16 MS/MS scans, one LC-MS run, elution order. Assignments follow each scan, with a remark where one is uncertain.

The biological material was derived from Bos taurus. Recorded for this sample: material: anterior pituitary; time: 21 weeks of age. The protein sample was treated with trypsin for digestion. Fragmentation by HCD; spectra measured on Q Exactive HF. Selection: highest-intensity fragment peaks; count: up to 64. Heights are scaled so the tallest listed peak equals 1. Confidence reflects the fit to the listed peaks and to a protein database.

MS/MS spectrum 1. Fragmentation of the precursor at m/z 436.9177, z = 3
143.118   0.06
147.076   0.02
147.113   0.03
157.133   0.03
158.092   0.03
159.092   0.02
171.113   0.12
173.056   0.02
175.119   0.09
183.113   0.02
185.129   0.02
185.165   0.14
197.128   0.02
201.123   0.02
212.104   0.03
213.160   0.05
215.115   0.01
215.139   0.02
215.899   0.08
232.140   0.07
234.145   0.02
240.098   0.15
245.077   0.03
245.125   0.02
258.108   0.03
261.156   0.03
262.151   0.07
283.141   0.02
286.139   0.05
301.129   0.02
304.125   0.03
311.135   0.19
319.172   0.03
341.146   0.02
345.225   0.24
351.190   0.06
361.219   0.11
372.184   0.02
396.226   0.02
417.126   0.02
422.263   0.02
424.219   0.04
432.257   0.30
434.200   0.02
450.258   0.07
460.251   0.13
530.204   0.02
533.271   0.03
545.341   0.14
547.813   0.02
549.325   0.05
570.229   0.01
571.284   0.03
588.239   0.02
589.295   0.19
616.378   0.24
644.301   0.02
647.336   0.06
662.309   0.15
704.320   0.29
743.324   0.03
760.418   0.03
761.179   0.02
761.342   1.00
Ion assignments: 147.113 = y1 +K, 261.156 = y2 +N, 647.336 = y6, 760.418 = y7 +L, 351.190 = b3 +GRH, 450.258 = b4 +V, 549.325 = b5 +V, 372.184 = y3-H2O, 422.263 = a4
Match: GRHVVLGSIENK
Certainty: fairly high, 90%
Apparently also in the isolation window: IGDEDIGR (2+), giving 171.113 = b2, 175.119 = y1, 232.140 = y2, 286.139 = b3, 345.225 = y3, 460.251 = y4, 589.295 = y5, 704.320 = y6, 761.342 = y7

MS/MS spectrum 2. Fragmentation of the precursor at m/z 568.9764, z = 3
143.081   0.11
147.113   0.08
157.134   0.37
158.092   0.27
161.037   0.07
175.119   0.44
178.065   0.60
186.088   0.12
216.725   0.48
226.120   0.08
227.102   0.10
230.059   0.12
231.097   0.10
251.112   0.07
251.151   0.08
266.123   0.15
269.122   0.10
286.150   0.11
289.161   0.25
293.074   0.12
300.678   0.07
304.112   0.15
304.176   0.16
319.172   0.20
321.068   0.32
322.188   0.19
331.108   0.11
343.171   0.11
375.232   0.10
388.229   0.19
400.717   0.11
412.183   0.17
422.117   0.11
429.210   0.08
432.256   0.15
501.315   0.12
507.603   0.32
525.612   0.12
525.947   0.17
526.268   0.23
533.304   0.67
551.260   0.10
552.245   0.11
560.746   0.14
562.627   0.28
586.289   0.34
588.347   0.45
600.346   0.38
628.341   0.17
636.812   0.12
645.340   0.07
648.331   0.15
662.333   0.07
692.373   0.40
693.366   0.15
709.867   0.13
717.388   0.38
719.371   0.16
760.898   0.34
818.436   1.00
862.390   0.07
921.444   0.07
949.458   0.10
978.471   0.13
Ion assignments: 175.119 = y1 +R, 375.232 = y3 +SL, 600.346 = y5 +PQ, 300.678 = y5++, 628.341 = y10++, 692.373 = y11++ +Q, 760.898 = y12++ +H, 507.603 = y12+++, 322.188 = b3 +ALH, 158.092 = y1-NH3, 304.176 = b3-H2O, 157.134 = a2
Match: ALHQLRQEEPQSLR
Certainty: fairly high, 90%
Apparently also in the isolation window: C(cam)C(cam)TESLVNR (2+), giving 289.161 = y2, 321.068 = b2, 388.229 = y3, 422.117 = b3, 501.315 = y4, 588.347 = y5, 717.388 = y6, 818.436 = y7, 978.471 = y8

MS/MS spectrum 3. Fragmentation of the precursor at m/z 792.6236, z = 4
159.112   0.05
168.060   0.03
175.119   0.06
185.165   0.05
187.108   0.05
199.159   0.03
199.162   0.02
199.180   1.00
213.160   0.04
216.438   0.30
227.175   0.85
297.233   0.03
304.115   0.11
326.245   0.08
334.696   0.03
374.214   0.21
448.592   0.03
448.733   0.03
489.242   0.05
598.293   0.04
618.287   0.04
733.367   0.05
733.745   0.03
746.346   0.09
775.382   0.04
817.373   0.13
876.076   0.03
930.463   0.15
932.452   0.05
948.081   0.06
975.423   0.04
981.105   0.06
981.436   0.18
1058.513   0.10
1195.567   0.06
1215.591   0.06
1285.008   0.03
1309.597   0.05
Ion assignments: 175.119 = y1 +R, 374.214 = y3 +AQ, 489.242 = y4 +D, 618.287 = y5 +E, 746.346 = y6 +Q, 817.373 = y7 +A, 930.463 = y8 +L, 1058.513 = y9 +Q, 598.293 = y10++ +H, 948.081 = y24+++, 981.105 = y25+++ +V, 227.175 = b2 +LL, 326.245 = b3 +V, 199.180 = a2, 159.112 = internal-VS-CO, 185.165 = internal-LV-CO, 187.108 = internal-VS, 213.160 = internal-LV, 981.436 = y25+++ isotope
Match: LLVSMC(cam)QGNRDENQNVNHQLAQEDAQR
Certainty: fairly high, 90%

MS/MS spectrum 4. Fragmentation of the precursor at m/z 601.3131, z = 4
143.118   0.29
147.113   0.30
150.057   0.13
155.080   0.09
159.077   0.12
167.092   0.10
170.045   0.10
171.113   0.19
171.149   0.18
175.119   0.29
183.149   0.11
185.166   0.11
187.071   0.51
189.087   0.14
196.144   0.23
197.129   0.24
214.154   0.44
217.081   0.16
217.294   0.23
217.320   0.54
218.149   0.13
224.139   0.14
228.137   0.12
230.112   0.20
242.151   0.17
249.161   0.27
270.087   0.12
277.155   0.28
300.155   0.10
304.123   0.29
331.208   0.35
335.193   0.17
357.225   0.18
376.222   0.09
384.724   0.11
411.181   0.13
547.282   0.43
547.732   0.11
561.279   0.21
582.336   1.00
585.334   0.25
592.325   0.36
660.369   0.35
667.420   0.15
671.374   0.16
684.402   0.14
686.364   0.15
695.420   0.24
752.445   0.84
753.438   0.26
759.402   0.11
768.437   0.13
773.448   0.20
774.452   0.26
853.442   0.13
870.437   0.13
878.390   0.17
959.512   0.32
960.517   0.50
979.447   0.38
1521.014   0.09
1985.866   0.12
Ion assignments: 147.113 = y1 +K, 335.193 = y3 +ST, 979.447 = y9, 357.225 = b3 +RSL, 582.336 = b6 +PAG, 695.420 = b7 +L, 752.445 = b8 +G, 667.420 = a7, 242.151 = internal-AGL
Match: RSLPAGLGLSETQITSHGFDSTK
Certainty: fairly high, 90%

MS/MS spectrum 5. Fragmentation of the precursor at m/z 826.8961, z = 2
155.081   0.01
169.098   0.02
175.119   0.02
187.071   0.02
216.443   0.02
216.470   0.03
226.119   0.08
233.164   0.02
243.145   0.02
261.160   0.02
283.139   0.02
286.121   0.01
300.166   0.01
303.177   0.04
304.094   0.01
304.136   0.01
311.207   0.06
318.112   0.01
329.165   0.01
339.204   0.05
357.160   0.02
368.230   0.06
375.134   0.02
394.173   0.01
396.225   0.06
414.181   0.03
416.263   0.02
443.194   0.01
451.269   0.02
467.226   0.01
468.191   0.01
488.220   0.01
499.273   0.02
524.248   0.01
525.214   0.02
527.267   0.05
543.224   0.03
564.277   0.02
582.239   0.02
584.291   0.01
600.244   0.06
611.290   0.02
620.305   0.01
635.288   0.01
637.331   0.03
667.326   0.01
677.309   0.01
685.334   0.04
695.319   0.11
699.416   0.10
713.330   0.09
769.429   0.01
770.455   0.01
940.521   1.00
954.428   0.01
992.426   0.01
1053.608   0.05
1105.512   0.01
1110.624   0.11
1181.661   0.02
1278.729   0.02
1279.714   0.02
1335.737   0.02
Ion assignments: 635.288 = y6, 992.426 = y9 +ELD, 1105.512 = y10 +L, 261.160 = b2 +IF, 243.145 = b2-H2O, 233.164 = a2
Match: IFASELELDSPSGC(cam)K
Certainty: medium, 80%

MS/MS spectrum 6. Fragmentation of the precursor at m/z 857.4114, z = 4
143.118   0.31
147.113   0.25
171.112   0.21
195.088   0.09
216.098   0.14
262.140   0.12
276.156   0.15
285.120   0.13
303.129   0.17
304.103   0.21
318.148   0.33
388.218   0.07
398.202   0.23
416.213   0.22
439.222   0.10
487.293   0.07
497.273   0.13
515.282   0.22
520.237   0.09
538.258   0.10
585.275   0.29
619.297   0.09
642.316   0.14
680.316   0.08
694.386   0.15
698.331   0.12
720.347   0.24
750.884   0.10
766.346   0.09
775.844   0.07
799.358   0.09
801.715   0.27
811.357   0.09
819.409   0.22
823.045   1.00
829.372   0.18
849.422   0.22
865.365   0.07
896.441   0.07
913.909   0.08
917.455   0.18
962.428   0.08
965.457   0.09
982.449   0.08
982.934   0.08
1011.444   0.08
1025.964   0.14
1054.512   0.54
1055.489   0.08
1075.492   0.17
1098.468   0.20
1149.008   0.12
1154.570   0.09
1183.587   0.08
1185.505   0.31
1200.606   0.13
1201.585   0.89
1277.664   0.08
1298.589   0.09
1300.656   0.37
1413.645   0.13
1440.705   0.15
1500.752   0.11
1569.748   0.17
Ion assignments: 520.237 = y4, 619.297 = y5 +V, 720.347 = y6 +T, 819.409 = y7 +V, 1200.606 = y11, 1500.752 = y13 +HY, 750.884 = y13++, 195.088 = b2 +HG, 698.331 = b7, 829.372 = b8 +M, 1183.587 = y11-NH3, 680.316 = b7-H2O, 811.357 = b8-H2O, 766.346 = b14-NH3++
Match: HGMALTSMYQNSNIQIHHYPNGIVTVNC(cam)AR
Certainty: fairly high, 90%

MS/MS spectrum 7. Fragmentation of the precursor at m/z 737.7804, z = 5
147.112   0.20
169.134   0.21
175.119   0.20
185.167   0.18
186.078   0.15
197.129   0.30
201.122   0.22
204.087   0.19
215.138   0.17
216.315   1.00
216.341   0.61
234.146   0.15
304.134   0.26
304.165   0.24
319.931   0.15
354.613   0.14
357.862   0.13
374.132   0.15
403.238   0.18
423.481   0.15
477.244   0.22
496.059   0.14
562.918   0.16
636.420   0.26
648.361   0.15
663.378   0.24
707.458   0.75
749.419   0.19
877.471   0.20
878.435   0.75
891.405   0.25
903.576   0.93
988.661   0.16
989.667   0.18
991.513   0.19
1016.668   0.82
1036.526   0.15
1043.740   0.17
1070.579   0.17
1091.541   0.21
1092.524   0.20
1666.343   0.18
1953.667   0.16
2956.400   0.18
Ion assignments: 175.119 = y1 +R, 648.361 = y6, 749.419 = y7 +T, 877.471 = y8 +Q, 636.420 = b6, 707.458 = b7 +A, 903.576 = b9 +PV, 1016.668 = b10 +L, 1070.579 = b21-NH3++, 988.661 = a10, 989.667 = a10 isotope
Match: RPGIIVAPVLPGAYQQSHSQGYGYMHQTSLSSVR
Certainty: low, 60%

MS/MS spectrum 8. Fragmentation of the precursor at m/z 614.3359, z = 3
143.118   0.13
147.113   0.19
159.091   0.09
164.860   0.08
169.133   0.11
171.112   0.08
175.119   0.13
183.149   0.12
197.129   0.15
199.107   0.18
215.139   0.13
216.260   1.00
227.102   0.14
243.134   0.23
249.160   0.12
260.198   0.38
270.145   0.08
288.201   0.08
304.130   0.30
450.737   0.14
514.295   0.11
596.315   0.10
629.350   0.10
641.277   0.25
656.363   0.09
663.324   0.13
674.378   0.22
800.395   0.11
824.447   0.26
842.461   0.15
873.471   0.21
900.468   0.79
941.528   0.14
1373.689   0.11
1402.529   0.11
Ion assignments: 147.113 = y1 +K, 260.198 = y2 +L, 674.378 = y6, 900.468 = y8 +PE, 450.737 = y8++, 656.363 = b6, 842.461 = b8 +VS, 941.528 = b9 +V, 824.447 = b8-H2O, 641.277 = internal-PELEGD
Match: LKGEIDVSVPELEGDLK
Certainty: fairly high, 90%

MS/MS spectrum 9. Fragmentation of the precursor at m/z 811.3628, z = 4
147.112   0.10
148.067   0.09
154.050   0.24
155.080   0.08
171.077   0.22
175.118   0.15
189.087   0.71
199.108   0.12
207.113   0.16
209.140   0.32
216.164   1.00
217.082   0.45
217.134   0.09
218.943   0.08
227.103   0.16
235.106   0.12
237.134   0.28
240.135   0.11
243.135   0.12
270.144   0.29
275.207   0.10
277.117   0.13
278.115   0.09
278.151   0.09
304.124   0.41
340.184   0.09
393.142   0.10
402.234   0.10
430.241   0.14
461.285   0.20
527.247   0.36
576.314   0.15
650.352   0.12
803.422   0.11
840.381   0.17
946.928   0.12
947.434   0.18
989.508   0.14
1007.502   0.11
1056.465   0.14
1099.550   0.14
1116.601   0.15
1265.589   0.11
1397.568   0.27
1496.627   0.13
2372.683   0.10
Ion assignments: 147.112 = y1 +K, 275.207 = y2 +K, 461.285 = y3 +W, 576.314 = y4 +D, 1007.502 = y8, 1397.568 = y11 +DC(cam)D, 1496.627 = y12 +V, 946.928 = y16++, 217.082 = b2 +SE, 840.381 = b8, 1056.465 = b10-H2O, 189.087 = a2, 340.184 = internal-PEI, 527.247 = internal-PDKAD, 947.434 = y16++ isotope
Match: SEPDKADPFSFEGPEIVDC(cam)DGC(cam)TIDWKK
Certainty: fairly high, 90%

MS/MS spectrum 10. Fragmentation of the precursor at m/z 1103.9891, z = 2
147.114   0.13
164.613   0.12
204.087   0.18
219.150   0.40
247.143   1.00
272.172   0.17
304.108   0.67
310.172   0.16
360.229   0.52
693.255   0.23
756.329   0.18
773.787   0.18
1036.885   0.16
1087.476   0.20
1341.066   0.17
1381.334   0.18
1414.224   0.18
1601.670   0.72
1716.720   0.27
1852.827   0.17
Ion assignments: 147.114 = y1 +K, 310.172 = y2 +Y, 756.329 = y6, 1087.476 = y9 +MSL, 1601.670 = y14, 1716.720 = y15 +D, 247.143 = b2 +VF, 360.229 = b3 +L, 219.150 = a2
Match: VFLMDPNTSDMSLAEMDYK
Certainty: fairly high, 90%

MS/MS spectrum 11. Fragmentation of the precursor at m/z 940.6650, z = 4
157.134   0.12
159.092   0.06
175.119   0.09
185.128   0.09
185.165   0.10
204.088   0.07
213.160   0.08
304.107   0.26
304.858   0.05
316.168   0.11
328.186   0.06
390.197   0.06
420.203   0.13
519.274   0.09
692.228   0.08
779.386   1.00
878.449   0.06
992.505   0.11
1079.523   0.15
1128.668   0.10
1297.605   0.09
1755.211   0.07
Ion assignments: 175.119 = y1 +R, 420.203 = y3 +MN, 519.274 = y4 +V, 779.386 = y6 +PY, 390.197 = y6++, 878.449 = y7 +V, 992.505 = y8 +N, 1079.523 = y9 +S, 1297.605 = y11 +SM, 185.128 = b2 +AI, 316.168 = b3 +M, 157.134 = a2
Match: AIMMASQNLMC(cam)GHQDVMVAGGMESMSNVPYVMNR
Certainty: fairly high, 90%

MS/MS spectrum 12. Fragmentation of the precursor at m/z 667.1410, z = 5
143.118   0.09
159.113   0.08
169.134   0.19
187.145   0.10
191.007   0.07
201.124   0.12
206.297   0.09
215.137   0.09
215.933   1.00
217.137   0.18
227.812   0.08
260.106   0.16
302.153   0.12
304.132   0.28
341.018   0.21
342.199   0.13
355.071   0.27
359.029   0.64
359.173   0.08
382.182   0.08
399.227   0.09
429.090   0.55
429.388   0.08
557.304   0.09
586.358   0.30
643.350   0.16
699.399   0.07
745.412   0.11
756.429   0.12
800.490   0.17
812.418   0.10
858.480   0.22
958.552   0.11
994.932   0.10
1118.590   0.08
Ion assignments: 302.153 = b3 +LMG, 643.350 = b6 +ILD, 756.429 = b7 +I, 217.137 = a2
Match: LMGILDILDEENRLPQPSDQHFTSAVHQK
Certainty: low, 60%

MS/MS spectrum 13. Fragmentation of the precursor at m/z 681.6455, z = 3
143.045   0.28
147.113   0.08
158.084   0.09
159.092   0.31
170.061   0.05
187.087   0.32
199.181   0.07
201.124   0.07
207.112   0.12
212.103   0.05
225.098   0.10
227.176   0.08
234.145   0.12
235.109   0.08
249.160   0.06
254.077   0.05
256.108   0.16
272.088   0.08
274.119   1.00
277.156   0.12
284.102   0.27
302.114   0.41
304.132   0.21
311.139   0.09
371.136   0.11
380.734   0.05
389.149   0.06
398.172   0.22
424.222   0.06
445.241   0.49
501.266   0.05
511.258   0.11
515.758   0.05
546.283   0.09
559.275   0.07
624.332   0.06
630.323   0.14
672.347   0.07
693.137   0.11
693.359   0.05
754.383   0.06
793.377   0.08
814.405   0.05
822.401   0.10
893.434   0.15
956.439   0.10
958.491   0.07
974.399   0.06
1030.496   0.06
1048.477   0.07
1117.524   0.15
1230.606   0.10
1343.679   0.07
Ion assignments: 147.113 = y1 +K, 559.275 = y5, 630.323 = y6 +A, 793.377 = y7 +Y, 956.439 = y8 +Y, 974.399 = b7, 159.092 = Imm-W
Match: DAHMFWWLYYATSSHK
Certainty: fairly high, 90%
Apparently also in the isolation window: DWSFYLLSHAEFTPNSK (3+), giving 234.145 = y2, 302.114 = b2, 445.241 = y4, 546.283 = y5, 693.359 = y6, 822.401 = y7, 893.434 = y8, 1030.496 = y9, 1117.524 = y10, 1230.606 = y11

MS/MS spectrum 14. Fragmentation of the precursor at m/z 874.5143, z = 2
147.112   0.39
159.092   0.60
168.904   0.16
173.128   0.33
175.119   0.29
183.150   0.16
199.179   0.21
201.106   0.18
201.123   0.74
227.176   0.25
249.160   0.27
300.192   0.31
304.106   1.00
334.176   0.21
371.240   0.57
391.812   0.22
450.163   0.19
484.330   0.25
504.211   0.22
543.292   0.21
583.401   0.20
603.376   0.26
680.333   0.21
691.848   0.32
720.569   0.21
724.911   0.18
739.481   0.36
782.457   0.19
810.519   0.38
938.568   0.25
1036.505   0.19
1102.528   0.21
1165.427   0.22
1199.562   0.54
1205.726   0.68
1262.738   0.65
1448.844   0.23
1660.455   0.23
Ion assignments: 175.119 = y1 +R, 371.240 = y3 +PV, 484.330 = y4 +L, 583.401 = y5 +V, 739.481 = y7 +GV, 810.519 = y8 +A, 938.568 = y9 +Q, 1205.726 = y12 +PGL, 603.376 = y12++, 1262.738 = y13 +G, 1448.844 = y14 +W, 724.911 = y14++, 201.123 = b2 +SL, 300.192 = b3 +V, 543.292 = b5 +WG, 173.128 = a2, 159.092 = Imm-W
Match: SLVWGPGLQAGVVLPVR
Certainty: high, 99%

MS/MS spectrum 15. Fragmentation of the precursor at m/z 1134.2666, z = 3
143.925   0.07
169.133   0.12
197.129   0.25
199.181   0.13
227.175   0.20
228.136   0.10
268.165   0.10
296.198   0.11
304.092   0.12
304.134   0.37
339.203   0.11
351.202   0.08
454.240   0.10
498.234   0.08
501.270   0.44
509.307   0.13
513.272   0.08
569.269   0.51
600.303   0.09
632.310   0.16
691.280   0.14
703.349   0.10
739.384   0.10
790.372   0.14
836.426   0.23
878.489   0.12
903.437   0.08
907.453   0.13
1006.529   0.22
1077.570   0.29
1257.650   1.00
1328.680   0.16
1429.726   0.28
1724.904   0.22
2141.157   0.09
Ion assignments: 501.270 = y4, 632.310 = y5 +M, 703.349 = y6 +A, 790.372 = y7 +S, 1257.650 = y12, 1328.680 = y13 +A, 1429.726 = y14 +T, 1724.904 = y17 +PVV, 498.234 = b4, 569.269 = b5 +A, 836.426 = b8 +PAV, 907.453 = b9 +A, 1006.529 = b10 +V, 1077.570 = b11 +A, 169.133 = internal-PV-CO, 197.129 = internal-PV, 268.165 = internal-PAV, 339.203 = internal-APAV, 454.240 = internal-PVWA, 509.307 = internal-PAVAVA
Match: DPVWAPAVAVAPTSVQSPVVTAPVATVSAMPQEK
Certainty: fairly high, 90%

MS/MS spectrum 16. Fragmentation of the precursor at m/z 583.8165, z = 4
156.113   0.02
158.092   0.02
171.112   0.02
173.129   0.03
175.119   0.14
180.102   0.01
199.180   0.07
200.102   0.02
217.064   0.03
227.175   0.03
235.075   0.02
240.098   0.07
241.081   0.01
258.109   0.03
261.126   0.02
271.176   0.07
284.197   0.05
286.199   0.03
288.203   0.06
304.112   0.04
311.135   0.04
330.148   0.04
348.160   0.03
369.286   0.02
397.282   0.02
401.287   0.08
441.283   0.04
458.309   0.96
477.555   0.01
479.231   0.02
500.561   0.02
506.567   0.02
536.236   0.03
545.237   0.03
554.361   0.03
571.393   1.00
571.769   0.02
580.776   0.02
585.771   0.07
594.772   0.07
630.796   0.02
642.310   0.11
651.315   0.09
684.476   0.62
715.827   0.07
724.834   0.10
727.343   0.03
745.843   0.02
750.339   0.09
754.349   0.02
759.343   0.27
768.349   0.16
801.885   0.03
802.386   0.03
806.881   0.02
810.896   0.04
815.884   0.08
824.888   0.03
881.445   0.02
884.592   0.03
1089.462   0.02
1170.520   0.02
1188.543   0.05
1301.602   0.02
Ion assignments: 175.119 = y1 +R, 288.203 = y2 +L, 401.287 = y3 +L, 458.309 = y4 +G, 571.393 = y5 +L, 286.199 = y5++, 684.476 = y6 +I, 884.592 = y8 +SL, 258.109 = b2 +EQ, 1089.462 = b9, 545.237 = b9++, 1188.543 = b10 +V, 594.772 = b10++, 651.315 = b11++ +L, 724.834 = b12++ +M(ox), 768.349 = b13++ +S, 824.888 = b14++ +L, 158.092 = y1-NH3, 271.176 = y2-NH3, 441.283 = y4-NH3, 554.361 = y5-NH3, 240.098 = b2-H2O, 241.081 = b2-NH3, 311.135 = b3-H2O, 536.236 = b9-H2O++, 1170.520 = b10-H2O, 585.771 = b10-H2O++, 642.310 = b11-H2O++, 715.827 = b12-H2O++, 759.343 = b13-H2O++, 815.884 = b14-H2O++, 171.112 = internal-LG, 199.180 = internal-LI-CO, 200.102 = internal-QA, 217.064 = internal-M(ox)S-H2O, 227.175 = internal-LI, 235.075 = internal-M(ox)S, 261.126 = internal-LM(ox), 284.197 = internal-ILG, 330.148 = internal-LM(ox)S-H2O, 348.160 = internal-LM(ox)S, 397.282 = internal-LILG
Match: EQAQQTHHEVLM(ox)SLILGLLR
Certainty: high, 99%